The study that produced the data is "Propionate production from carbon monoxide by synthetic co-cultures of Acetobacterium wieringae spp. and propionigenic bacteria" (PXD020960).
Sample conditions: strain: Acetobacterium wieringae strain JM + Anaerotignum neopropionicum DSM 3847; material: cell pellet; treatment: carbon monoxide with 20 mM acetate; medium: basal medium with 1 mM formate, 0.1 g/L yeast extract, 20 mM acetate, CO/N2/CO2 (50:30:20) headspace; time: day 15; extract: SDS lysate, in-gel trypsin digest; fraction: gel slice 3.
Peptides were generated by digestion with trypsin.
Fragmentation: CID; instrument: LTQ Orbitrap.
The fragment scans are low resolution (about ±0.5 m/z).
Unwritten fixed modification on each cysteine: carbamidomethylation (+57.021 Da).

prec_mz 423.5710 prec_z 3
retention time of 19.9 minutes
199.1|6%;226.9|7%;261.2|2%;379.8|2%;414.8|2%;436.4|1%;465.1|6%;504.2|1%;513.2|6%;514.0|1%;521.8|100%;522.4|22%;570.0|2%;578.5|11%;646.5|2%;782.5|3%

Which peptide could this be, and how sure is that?
1. LINGLERPDGGK	0.99

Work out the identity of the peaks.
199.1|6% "a2";226.9|7% "b2";261.2|2% "?";379.8|2% "?";414.8|2% "?";436.4|1% "?";465.1|6% "y9^2";504.2|1% "?";513.2|6% "?";514.0|1% "?";521.8|100% "y10^2";522.4|22% "?";570.0|2% "?";578.5|11% "y11^2";646.5|2% "?";782.5|3% "?"

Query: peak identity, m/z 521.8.
m/z 521.8: y10^2, the last 10 residues (NGLERPDGGK), charge 2+.

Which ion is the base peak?
m/z 521.8 is assigned as y10^2, that is, the last 10 residues (NGLERPDGGK), charge 2+.

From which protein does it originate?
Aliphatic sulfonates import ATP-binding protein SsuB (ssuB_1, A0A136WI88, Anaerotignum neopropionicum), residues 48 to 59.